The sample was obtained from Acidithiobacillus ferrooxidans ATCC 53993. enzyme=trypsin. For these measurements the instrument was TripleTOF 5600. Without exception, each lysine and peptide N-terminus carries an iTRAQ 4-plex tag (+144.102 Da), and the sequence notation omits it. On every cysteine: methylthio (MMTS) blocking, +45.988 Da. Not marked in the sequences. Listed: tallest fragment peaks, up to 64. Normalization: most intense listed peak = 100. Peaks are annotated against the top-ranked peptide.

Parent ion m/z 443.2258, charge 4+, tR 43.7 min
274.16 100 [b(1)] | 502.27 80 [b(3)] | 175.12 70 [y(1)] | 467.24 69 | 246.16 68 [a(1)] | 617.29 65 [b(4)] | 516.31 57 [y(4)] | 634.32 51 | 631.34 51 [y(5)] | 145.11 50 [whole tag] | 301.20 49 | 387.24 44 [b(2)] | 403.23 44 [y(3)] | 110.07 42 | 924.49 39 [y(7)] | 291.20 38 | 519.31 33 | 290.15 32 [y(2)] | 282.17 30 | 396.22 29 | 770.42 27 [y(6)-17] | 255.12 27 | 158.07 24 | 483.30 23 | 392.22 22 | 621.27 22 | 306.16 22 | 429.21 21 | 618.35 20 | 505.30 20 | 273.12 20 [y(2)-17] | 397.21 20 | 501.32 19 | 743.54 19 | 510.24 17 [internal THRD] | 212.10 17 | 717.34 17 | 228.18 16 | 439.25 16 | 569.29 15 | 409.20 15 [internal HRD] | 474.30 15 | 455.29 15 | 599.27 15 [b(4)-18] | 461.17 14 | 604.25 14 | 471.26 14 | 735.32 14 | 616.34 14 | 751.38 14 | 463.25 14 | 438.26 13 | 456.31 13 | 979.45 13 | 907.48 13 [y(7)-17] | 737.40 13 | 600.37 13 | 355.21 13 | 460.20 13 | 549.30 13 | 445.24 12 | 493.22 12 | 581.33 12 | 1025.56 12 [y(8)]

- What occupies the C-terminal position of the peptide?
  The residue is arginine (R).

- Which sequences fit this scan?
  EIDDQTHRDIIDR (prob. 0.99)

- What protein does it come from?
  ATP synthase subunit b (atpF, B5ER46), residues 142 to 154.

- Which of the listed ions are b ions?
  b1, b2, b3 and b4.

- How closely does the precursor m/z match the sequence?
  Against the calculated m/z of 443.2279, the error is -4.8 ppm.